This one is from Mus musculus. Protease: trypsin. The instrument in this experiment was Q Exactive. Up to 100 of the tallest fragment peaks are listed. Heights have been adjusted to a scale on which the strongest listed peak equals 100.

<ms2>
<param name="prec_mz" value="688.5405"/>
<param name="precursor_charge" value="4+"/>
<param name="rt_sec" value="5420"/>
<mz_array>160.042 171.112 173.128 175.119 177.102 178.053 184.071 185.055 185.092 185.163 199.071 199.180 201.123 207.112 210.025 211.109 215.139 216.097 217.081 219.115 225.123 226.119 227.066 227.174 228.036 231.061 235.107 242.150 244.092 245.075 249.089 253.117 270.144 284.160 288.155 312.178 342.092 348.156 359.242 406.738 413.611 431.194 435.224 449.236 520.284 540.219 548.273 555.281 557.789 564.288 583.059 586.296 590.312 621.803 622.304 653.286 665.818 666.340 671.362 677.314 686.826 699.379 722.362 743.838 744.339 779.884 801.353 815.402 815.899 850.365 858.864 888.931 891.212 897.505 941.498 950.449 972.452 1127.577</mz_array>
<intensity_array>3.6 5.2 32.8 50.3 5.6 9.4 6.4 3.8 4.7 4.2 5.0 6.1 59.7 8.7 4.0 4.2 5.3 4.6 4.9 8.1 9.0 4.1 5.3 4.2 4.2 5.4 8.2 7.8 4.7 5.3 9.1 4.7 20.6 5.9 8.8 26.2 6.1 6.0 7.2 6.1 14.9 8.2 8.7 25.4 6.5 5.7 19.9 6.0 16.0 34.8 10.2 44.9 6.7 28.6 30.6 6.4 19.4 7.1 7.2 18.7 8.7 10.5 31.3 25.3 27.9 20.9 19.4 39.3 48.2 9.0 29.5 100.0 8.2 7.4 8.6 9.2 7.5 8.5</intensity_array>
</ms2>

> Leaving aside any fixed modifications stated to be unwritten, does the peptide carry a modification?
Yes, as follows: oxidation on M4.

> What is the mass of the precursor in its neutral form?
2750.133 Da, the result of (m/z minus 1.00728) times 4.

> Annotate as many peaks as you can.
y1 +R	175.119
y2 +H	312.178
y3 +H	449.236
y3^2	225.123
y4 +H	586.296
y5 +L	699.379
y6^2 +L	406.738
y7 +E	941.498
y9 +GE	1127.577
y9^2	564.288
y10^2 +D	621.803
y12^2 +DE	743.838
y13^2 +D	801.353
y14^2 +D	858.864
b2 +SL	201.123
b5 +TM[Oxidation]V	548.273
b6 +E	677.314
y9-H2O^2	555.281
b3-H2O	284.160
b4-H2O	431.194
a2	173.128
internal LL-CO	199.180
internal LT	215.139
internal NE-CO	216.097
internal ED-CO	217.081
internal ED-H2O	227.066
internal LL	227.174
internal DD	231.061
internal NE	244.092
internal ED	245.075
internal TM[Oxidation]	249.089
internal TM[Oxidation]V	348.156
y10^2 13C	622.304
y12^2 13C	744.339

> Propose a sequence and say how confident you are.
SLTM[Oxidation]VEDNEDDDEDGEELLHHHR
Estimated probability: 99%
Could also be: nothing close

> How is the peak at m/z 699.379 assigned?
The ion observed at m/z 699.379 is y5. It represents the last 5 residues (LHHHR), charge 1+.

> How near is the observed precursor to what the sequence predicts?
Error in ppm: -1.2 (calculated m/z 688.5413).

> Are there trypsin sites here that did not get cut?
No missed sites.